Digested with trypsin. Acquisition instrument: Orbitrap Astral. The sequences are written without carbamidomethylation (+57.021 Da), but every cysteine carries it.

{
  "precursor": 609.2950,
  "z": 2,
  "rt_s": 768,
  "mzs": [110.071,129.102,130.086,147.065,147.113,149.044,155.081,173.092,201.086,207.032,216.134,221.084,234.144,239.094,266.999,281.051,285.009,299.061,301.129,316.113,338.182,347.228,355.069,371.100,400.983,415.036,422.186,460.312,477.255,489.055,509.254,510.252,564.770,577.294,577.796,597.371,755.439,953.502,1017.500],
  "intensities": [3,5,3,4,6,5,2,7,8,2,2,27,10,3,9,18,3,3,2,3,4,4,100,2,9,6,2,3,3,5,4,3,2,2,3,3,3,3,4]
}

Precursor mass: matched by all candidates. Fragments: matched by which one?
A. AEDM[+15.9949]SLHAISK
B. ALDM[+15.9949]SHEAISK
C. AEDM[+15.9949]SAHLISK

Chosen: C (AEDM[+15.9949]SAHLISK). b and y ions matched in the spectrum: 8 for A, 3 for B and 10 for C.

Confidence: 99%
Peak assignments: 110.071 (immonium H), 129.102 (y(1)-H2O), 130.086 (y(1)-NH3), 147.113 (y(1)), 173.092 (a(2)), 201.086 (b(2)), 216.134 (y(2)-H2O), 234.144 (y(2)), 316.113 (b(3)), 347.228 (y(3)), 460.312 (y(4)), 477.255 (y(9)-CH4SO 2+), 509.254 (y(9) 2+), 564.770 (y(10)-H2O 2+), 577.294 (precursor-CH4SO 2+), 577.796 (precursor-CH4SO 2+ isotope), 597.371 (y(5)), 755.439 (y(7)), 953.502 (y(9)-CH4SO), 1017.500 (y(9))